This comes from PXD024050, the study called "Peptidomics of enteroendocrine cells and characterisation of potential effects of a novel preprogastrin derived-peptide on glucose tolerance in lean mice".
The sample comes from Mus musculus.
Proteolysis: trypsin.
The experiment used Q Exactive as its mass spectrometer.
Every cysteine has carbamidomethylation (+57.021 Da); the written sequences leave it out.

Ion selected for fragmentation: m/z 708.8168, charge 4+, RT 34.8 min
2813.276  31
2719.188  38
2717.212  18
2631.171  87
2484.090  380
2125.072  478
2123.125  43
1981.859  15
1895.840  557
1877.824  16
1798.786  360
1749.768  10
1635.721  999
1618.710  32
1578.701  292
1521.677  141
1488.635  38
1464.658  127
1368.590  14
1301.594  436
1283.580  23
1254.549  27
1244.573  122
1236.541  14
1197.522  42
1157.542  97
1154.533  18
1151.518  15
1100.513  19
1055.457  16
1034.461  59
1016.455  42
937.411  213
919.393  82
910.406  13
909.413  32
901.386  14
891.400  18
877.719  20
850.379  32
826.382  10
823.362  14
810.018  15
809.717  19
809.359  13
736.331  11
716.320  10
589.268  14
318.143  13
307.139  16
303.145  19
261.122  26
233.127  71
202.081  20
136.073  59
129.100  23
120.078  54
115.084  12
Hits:
1. GGSFGGRSSGSPYGGGYGSGGGSGGYGSRRF, strong, 90%
Elemental formula: C119H170N40O42 | Precursor mass error: -0.5 ppm | Cleavages seen: 13 of 30 | Stretches of unproven order: G1-S3, G5-G10, G21-F31
Fragment ions:
- y11, 1100.513
- y12 +G, 1157.542
- y13 +S, 1244.573
- y14 +G, 1301.594
- y15 +Y, 1464.658
- y16 +G, 1521.677
- y17 +G, 1578.701
- y18 +G, 1635.721
- y19 +Y, 1798.786
- y20 +P, 1895.840
- y27, 2484.090
- y28 +F, 2631.171
- y28+++, 877.719
- b3 +GGS, 202.081
- b10, 850.379
- b11 +S, 937.411
- b12 +P, 1034.461
- b13 +Y, 1197.522
- b14 +G, 1254.549
- b16 +GG, 1368.590
- y14-H2O, 1283.580
- y18-H2O++, 809.359
- y20-H2O, 1877.824
- y23-NH3++, 1055.457
- b11-H2O, 919.393
- b12-H2O, 1016.455
- b14-H2O, 1236.541
- a11, 909.413
- int(PY-CO), 233.127
- int(PY), 261.122
- int(PYG), 318.143
- imm F, 120.078
- imm Y, 136.073